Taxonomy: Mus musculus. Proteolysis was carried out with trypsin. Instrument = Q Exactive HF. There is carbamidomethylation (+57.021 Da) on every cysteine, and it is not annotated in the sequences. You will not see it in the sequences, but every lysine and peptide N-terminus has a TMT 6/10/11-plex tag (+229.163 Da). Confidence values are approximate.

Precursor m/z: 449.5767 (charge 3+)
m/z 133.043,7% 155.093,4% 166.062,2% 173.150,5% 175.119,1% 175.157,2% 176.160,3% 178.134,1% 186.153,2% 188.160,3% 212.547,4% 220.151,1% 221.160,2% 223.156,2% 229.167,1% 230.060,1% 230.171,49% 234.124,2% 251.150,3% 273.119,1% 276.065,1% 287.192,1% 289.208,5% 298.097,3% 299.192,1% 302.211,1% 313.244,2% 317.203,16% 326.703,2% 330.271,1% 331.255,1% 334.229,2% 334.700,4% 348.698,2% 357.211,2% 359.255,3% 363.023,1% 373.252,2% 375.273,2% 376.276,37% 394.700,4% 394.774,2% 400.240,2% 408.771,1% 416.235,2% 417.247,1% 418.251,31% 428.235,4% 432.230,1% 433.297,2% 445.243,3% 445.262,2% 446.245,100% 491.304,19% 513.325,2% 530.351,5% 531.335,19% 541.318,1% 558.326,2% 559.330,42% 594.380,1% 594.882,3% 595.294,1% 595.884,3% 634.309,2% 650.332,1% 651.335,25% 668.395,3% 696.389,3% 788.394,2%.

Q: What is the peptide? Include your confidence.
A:
1. SELHCDK [0.99]

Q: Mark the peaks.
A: 376.28 is y1 +K; 491.30 is y2 +D; 651.34 is y3 +C; 788.39 is y4 +H; 394.70 is y4++; 317.20 is b1 +S; 446.25 is b2 +E; 559.33 is b3 +L; 696.39 is b4 +H; 348.70 is b4++; 634.31 is y3-NH3; 428.24 is b2-H2O; 541.32 is b3-H2O; 289.21 is a1; 418.25 is a2; 531.34 is a3; 668.40 is a4; 223.16 is int(LH-CO); 251.15 is int(LH); 276.07 is int(CD); 298.10 is int(HC); 133.04 is imm(C(cam)); 230.17 is tag ion

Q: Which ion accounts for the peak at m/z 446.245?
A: Peak m/z 446.245 -> b2: the first 2 residues (SE), charge 1+.

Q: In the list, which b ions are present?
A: b1, b2, b3 and b4.

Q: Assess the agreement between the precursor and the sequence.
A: By calculation the m/z is 449.5761, which means an error of +1.3 ppm.

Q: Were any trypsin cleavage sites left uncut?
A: No missed cleavages.